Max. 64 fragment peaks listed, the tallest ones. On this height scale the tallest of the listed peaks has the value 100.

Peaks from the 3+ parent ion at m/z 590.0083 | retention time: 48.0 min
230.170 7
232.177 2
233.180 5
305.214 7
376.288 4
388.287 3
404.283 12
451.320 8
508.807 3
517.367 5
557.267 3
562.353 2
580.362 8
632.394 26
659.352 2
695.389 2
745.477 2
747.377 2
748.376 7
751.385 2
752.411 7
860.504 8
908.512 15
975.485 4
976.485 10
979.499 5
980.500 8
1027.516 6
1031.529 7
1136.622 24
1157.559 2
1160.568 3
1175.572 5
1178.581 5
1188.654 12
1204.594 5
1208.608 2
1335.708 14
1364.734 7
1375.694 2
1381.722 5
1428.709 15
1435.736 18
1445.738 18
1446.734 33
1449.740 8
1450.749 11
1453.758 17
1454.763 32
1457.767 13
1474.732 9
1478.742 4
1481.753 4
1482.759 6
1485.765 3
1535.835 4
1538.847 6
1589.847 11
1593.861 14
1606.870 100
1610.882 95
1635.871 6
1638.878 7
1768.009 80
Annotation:
* 305.214 = cleaved tag
* 376.288 = a1
* 404.283 = b1
* 451.320 = y1
* 508.807 = b6^2
* 517.367 = b2
* 562.353 = y2-H2O
* 580.362 = y2
* 632.394 = b3
* 659.352 = b9^2
* 695.389 = y3
* 745.477 = b4
* 752.411 = y4
* 860.504 = b5
* 908.512 = y5
* 1136.622 = y7
* 1188.654 = b8
* 1364.734 = y9
* 1768.009 = precursor
Proposed peptides:
1. (tmtpro)-VIDIDRGDEK(tmtpro): 0.99
Formula: C64[13C]14H132N16[15N]4O25 | Precursor error: +0.4 ppm | Specificity: one end was not made by the enzyme

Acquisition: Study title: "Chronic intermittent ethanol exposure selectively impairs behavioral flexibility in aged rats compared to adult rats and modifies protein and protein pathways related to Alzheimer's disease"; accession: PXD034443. Source organism: Rattus norvegicus. Recorded for this sample: material: hippocampus; time: aged (70 weeks old at start); tmt mix: ethanol gavage and water gavage rats; fraction: 22. Protease used: trypsin. Instrument for these spectra: Q Exactive HF.